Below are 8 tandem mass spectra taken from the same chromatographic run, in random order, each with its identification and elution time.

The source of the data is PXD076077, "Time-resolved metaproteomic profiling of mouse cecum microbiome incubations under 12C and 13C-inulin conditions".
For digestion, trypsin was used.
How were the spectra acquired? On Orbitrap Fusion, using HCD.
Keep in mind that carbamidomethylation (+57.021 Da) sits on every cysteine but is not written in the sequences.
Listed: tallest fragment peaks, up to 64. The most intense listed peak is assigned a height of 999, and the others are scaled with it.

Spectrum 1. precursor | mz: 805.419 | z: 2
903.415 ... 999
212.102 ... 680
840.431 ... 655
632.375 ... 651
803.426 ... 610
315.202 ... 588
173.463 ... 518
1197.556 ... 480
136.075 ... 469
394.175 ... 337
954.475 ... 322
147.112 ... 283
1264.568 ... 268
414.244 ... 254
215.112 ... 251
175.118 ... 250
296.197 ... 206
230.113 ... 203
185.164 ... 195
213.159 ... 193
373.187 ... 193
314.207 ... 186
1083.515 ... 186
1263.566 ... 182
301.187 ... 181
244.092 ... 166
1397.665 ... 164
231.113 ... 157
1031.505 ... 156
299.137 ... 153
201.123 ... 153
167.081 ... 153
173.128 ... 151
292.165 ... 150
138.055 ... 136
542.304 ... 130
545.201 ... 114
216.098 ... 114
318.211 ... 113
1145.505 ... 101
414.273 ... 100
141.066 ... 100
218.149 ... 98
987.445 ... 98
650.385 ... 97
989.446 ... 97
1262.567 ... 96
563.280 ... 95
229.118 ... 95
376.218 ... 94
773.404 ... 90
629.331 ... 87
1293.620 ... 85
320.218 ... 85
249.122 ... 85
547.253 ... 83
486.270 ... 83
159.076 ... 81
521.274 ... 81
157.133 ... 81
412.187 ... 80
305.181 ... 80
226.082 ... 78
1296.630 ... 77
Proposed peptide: IVTVNENPNSGAPAAR 0.99
What each peak is: y1 (175.118); a2 (185.164); b2 (213.159); internal-SGA (216.098); b3-H2O (296.197); b3 (314.207); y4 (414.244); y6 (542.304); y7 (629.331); y9 (840.431); y10 (954.475); y11 (1083.515); y12 (1197.556); y13 (1296.630); y14 (1397.665)
tR = 17.8 min

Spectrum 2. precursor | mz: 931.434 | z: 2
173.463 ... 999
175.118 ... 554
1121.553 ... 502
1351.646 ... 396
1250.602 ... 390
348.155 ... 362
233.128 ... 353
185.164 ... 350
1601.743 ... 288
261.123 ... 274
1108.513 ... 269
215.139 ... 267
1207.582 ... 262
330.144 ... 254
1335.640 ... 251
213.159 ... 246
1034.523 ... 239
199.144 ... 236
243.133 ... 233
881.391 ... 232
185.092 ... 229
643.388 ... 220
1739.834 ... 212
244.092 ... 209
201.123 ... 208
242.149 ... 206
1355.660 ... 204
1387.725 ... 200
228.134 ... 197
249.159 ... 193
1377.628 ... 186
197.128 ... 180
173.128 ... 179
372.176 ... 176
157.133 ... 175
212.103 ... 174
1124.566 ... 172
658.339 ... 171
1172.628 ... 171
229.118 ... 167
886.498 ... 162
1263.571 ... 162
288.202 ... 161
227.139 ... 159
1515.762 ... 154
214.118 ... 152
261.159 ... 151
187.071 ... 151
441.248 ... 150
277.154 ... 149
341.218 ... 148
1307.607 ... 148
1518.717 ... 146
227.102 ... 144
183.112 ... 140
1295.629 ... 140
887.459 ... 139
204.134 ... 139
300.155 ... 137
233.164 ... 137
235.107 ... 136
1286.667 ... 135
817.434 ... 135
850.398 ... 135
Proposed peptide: YPSYTESFEDNGALLR 0.99
What each peak is: y1 (175.118); a2 (233.128); internal-GAL (242.149); b2 (261.123); y2 (288.202); b3-H2O (330.144); b3 (348.155); y6 (643.388); y8 (887.459); y9 (1034.523); y10 (1121.553); y11 (1250.602); y12 (1351.646); y14 (1601.743)
tR = 55.2 min

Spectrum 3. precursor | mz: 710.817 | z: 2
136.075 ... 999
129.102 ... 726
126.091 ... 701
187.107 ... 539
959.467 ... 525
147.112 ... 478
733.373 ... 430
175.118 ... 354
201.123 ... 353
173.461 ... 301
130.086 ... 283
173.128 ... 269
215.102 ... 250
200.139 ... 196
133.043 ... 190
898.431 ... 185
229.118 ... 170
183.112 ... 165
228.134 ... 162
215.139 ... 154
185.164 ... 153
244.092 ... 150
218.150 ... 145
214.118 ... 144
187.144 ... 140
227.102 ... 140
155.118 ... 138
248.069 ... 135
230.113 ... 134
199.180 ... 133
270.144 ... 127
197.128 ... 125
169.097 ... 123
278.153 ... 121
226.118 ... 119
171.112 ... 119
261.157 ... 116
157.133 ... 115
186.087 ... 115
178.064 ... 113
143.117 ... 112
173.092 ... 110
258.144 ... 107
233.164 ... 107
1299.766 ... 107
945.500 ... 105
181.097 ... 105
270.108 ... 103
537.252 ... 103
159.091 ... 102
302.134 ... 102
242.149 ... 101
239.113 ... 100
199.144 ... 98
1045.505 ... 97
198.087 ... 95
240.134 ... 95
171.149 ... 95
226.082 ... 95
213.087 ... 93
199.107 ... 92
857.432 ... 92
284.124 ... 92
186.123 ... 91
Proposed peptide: DVSCPEPVCVMK 0.99
What each peak is: y1-H2O (129.102); y1-NH3 (130.086); immonium C(cam) (133.043); y1 (147.112); a2 (187.107); b2 (215.102); y2 (278.153); b3-H2O (284.124); b3 (302.134); y4 (537.252); y6 (733.373); y8 (959.467)
tR = 32.6 min

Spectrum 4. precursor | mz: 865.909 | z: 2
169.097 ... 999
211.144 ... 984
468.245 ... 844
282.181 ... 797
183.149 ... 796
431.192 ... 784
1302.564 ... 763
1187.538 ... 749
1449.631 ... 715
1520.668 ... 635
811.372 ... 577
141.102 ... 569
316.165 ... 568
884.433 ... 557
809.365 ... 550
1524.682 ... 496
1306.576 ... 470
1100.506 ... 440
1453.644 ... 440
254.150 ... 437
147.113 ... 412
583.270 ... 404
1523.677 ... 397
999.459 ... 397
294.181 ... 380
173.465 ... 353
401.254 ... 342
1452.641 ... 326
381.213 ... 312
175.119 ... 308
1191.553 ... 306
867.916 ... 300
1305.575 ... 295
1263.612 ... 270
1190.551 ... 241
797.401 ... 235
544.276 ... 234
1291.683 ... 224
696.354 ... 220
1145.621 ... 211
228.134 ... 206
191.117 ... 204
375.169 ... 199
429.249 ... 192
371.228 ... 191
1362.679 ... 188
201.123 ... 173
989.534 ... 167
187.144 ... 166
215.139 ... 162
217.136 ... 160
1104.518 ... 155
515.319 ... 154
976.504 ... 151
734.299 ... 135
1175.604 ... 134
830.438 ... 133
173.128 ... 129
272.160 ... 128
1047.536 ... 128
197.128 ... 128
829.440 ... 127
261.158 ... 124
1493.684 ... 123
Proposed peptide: LPAFDSTDSTLDSSFK 0.99
What each peak is: internal-PA-CO (141.102); y1 (147.113); internal-PA (169.097); a2 (183.149); internal-TL-CO (187.144); internal-TL-H2O (197.128); b2 (211.144); internal-TL (215.139); b3 (282.181); y2 (294.181); internal-PAF (316.165); y3 (381.213); a4 (401.254); b4 (429.249); internal-PAFD (431.192); y4 (468.245); b5 (544.276); y5 (583.270); y6 (696.354); y7 (797.401); y15++ (809.365); y8 (884.433); y9 (999.459); y10 (1100.506); y11 (1187.538); y12 (1302.564); y13 (1449.631); y14 (1520.668)
tR = 54.6 min

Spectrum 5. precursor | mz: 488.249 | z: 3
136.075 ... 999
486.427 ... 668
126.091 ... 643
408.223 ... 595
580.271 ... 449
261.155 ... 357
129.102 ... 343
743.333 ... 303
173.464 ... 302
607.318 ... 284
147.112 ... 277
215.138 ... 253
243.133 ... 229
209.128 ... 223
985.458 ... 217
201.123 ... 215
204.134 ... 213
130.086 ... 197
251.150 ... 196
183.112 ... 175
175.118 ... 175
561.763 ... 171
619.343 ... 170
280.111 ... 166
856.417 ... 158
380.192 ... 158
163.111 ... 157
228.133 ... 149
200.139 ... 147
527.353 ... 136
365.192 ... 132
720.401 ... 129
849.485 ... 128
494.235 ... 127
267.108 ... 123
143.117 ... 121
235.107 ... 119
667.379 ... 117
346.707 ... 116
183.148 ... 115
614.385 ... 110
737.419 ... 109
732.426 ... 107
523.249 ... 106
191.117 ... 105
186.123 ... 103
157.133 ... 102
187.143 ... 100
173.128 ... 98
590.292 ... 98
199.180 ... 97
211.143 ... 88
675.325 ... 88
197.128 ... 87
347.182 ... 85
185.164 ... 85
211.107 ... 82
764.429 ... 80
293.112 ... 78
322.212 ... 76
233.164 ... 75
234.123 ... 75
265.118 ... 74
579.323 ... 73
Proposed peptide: LNLHEIYGDFGGK 0.99
What each peak is: y1-H2O (129.102); y1-NH3 (130.086); immonium Y (136.075); y1 (147.112); y2-H2O (186.123); a2 (200.139); y2 (204.134); b2-NH3 (211.107); internal-EI-CO (215.138); b2 (228.133); internal-EI (243.133); internal-LH (251.150); y3 (261.155); internal-HE (267.108); internal-NLH (365.192); internal-LHE (380.192); y4 (408.223); internal-NLHE (494.235); y5 (523.249); y10++ (561.763); a5 (579.323); y6 (580.271); b5-NH3 (590.292); b5 (607.318); y12++ (675.325); b6 (720.401); y7 (743.333); y8 (856.417); y9 (985.458)
tR = 53.0 min

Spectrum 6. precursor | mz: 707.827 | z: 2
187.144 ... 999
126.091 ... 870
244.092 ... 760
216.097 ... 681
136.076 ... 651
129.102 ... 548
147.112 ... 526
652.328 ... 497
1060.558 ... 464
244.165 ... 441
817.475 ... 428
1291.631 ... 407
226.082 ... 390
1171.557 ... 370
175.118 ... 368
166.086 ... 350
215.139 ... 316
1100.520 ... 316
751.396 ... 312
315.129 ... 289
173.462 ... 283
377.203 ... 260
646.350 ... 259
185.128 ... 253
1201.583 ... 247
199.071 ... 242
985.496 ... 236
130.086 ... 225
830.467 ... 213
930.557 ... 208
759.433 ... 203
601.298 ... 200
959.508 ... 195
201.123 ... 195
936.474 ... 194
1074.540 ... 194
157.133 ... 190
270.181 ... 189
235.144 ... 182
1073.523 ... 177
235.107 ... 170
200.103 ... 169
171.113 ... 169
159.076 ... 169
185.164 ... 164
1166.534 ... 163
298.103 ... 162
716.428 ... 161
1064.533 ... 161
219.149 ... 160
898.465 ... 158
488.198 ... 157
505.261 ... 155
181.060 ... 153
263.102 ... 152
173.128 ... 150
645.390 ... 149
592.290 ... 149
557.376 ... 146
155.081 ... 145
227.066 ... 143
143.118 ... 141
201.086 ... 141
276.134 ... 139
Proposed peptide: NEADSFVFQTEK 0.99
What each peak is: y1-H2O (129.102); y1-NH3 (130.086); y1 (147.112); a2 (216.097); b2-H2O (226.082); b2-NH3 (227.066); b2 (244.092); b3-NH3 (298.103); b3 (315.129); y3 (377.203); y4 (505.261); y5 (652.328); y6 (751.396); y7 (898.465); y8 (985.496); y9 (1100.520); y10 (1171.557)
tR = 37.9 min

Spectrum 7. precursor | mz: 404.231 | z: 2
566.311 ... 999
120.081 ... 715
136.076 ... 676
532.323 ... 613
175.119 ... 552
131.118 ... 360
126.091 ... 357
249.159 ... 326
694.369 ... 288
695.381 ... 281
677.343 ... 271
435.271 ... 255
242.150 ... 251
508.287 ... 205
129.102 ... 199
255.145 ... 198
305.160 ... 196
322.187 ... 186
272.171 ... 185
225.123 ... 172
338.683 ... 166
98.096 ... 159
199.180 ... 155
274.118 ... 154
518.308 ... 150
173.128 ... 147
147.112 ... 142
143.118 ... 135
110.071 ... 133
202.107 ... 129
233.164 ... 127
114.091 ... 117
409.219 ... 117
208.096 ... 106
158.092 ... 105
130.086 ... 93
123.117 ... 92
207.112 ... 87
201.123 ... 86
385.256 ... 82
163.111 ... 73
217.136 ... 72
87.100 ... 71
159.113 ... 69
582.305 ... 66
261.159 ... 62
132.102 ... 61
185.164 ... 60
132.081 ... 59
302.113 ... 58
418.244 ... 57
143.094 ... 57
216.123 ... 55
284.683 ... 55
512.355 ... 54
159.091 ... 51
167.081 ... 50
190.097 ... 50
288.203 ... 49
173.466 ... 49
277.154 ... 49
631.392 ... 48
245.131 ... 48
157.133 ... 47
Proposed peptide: LAGMFLR 0.98
What each peak is: immonium F (120.081); a2 (157.133); y1-NH3 (158.092); y1 (175.119); b3 (242.150); y2 (288.203); y3-NH3 (418.244); y3 (435.271); y4 (566.311); y6-NH3 (677.343); y6 (694.369)
tR = 38.5 min

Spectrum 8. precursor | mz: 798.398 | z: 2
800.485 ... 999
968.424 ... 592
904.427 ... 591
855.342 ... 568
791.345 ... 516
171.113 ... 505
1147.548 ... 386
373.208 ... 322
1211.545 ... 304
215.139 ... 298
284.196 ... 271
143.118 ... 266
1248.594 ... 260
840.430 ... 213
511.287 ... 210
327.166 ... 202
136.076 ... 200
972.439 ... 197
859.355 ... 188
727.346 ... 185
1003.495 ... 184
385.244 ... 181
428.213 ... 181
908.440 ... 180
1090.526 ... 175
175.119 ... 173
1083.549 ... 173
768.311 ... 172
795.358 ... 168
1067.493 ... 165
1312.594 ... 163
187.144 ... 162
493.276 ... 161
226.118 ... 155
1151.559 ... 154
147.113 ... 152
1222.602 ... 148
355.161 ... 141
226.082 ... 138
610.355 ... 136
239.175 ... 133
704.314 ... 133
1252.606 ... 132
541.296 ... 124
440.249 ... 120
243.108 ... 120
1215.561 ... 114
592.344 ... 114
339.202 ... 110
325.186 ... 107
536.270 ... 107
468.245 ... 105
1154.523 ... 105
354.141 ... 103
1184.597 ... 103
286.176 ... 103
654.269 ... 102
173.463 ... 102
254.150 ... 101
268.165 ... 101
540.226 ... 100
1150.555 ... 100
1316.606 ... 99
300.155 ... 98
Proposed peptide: VALTGSVLSNNAM[+15.9949]M[+15.9949]R 0.99
What each peak is: a2 (143.118); b2 (171.113); y1 (175.119); internal-ALT-H2O (268.165); b3 (284.196); internal-ALT (286.176); b4 (385.244); b6-H2O (511.287); y4 (540.226); b7-H2O (610.355); y5 (654.269); y6-CH4SO (704.314); y6 (768.311); y7-CH4SO (791.345); y7 (855.342); y8-CH4SO (904.427); y8 (968.424); y9-CH4SO (1003.495); y9 (1067.493); y10-CH4SO (1090.526); y11-CH4SO (1147.548); y10 (1154.523); y11 (1211.545); y12-CH4SO (1248.594); y12 (1312.594)
tR = 30.8 min